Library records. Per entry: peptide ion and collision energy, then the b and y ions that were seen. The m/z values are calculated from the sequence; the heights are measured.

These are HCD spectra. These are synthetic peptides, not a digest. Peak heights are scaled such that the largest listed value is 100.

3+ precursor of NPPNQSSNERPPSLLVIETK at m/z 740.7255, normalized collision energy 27
(147.113,8) y1+
(212.103,31) b2+
(248.160,20) y2+
(309.156,4) b3+
(377.203,4) y3+
(490.287,4) y4+
(548.834,4) y10++
(551.257,2) b5+
(626.885,6) y11++
(691.406,4) y12++
(748.428,4) y13++
(791.944,12) y14++
(835.460,24) y15++
(865.945,4) b16++
(899.489,8) y16++
(956.510,14) y17++
(987.008,4) b18++
(1005.037,100) y18++
(1096.661,4) y10+

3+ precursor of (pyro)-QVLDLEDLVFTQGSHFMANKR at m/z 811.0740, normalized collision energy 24
(175.119,5) y1+
(324.192,14) b3+
(439.219,67) b4+
(552.303,29) b5+
(588.291,7) y10++
(638.814,17) y11++
(681.345,11) b6+
(712.349,65) y12++
(761.883,49) y13++
(796.372,15) b7+
(818.425,24) y14++
(875.938,78) y15++
(909.456,10) b8+
(940.460,100) y16++
(997.002,39) y17++
(1008.525,5) b9+
(1047.515,3) y9+
(1054.515,43) y18++
(1111.057,2) y19++

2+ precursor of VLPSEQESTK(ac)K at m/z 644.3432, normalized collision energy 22
(213.160,7) b2+
(538.267,100) y9++
(594.809,2) y10++
(978.474,1) y8+
(1075.527,15) y9+

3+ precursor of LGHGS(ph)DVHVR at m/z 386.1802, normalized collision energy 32
(171.113,6) b2+
(175.119,41) y1+
(206.127,100) y3++
(255.661,85) y4++
(274.187,74) y2+
(308.172,12) b3+
(365.193,3) b4+
(411.246,79) y3+
(493.714,3) y8++
(510.315,22) y4+
(625.342,5) y5+
(647.219,4) b6+

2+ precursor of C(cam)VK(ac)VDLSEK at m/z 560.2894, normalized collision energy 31
(147.113,28) y1+
(260.106,17) b2+
(276.155,5) y2+
(363.187,16) y3+
(430.212,32) b3+
(430.740,10) y7++
(476.271,24) y4+
(480.274,5) y8++
(529.280,3) b4+
(591.298,33) y5+
(690.367,51) y6+
(860.472,100) y7+
(959.541,11) y8+

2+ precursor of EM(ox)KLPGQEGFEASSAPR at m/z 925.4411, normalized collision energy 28
(272.172,2) y2+
(277.085,4) b2+
(405.180,5) b3+
(517.273,1) y5+
(518.264,18) b4+
(588.310,3) y6+
(666.813,9) y13++
(717.353,2) y7+
(723.355,5) y14++
(787.402,6) y15++
(860.920,2) y16++
(921.442,7) y9+
(1050.485,5) y10+
(1178.544,2) y11+
(1235.565,4) y12+
(1332.618,100) y13+
(1333.609,5) b12+
(1445.702,9) y14+
(1573.797,2) y15+

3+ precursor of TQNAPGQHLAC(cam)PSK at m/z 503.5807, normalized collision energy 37
(147.113,22) y1+
(230.114,52) b2+
(234.145,20) y2+
(331.198,83) y3+
(344.156,11) b3+
(406.708,16) y7++
(415.194,5) b4+
(470.737,3) y8++
(491.228,29) y4+
(499.248,18) y9++
(547.774,100) y10++
(562.265,41) y5+
(569.268,1) b6+
(583.293,13) y11++
(640.314,3) y12++
(675.349,38) y6+
(812.408,33) y7+
(834.385,1) b8+
(940.467,3) y8+
(997.488,15) y9+
(1094.541,22) y10+